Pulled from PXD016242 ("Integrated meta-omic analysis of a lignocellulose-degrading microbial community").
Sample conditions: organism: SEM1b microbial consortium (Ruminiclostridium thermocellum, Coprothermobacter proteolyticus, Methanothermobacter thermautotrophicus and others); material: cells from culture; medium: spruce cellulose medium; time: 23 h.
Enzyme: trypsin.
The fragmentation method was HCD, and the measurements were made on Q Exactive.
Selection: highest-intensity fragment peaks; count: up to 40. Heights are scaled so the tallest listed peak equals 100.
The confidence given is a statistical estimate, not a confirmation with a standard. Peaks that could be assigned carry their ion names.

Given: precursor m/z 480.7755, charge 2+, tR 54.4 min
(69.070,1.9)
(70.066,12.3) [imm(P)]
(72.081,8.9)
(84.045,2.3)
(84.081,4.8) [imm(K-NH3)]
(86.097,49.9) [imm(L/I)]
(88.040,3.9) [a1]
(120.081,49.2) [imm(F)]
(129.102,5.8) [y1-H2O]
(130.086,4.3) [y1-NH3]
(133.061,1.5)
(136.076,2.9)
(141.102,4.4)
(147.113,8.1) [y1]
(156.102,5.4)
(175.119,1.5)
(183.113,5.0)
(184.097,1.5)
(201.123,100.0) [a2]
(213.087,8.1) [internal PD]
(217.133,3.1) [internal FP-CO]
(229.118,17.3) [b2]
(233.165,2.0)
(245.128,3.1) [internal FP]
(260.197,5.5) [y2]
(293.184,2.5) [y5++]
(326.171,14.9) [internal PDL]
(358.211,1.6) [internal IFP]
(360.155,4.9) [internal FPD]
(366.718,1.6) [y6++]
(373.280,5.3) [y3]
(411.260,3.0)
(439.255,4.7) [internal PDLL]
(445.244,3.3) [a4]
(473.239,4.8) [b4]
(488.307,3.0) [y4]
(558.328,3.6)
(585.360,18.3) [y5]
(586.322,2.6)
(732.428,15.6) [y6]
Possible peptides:
- DIFPDLLK | 0.99
PTMs: none
Molecular formula: C46H73N9O13
Monoisotopic mass: 959.5328 Da
Explained intensity: 88%
Bonds covered: 6 of 7
Protein's organism: Acetivibrio thermocellus
Measured neutral mass: 959.536 Da